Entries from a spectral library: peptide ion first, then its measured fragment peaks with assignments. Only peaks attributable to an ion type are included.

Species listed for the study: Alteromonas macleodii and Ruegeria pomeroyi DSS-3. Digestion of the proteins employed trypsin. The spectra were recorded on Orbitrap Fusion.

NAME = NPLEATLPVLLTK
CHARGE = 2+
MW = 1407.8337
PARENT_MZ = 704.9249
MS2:
169.133 20 = int. PV-CO
183.076 13 = int. EA-H2O
183.149 31 = int. PL-CO
184.108 19 = a2
195.076 29 = b2-NH3
197.129 25 = int. PV
201.087 8 = int. EA
211.144 25 = int. PL
212.103 48 = b2
215.139 22 = int. TL
243.133 18 = int. LE
248.160 34 = y2
307.177 34 = b3-H2O
308.160 80 = b3-NH3
310.212 40 = int. LPV
325.187 61 = b3
340.187 22 = int. PLE
361.245 24 = y3
411.221 11 = int. PLEA
423.295 23 = int. LPVL
437.202 23 = b4-NH3
454.229 25 = b4
474.328 27 = y4
508.241 9 = b5-NH3
524.343 11 = int. PVLLT
608.304 15 = b6-H2O
670.448 100 = y6
783.535 26 = y7
884.580 34 = y8
955.620 52 = y9
1066.649 12 = y10-H2O
1084.662 61 = y10
1197.742 18 = y11
ID confidence: 99%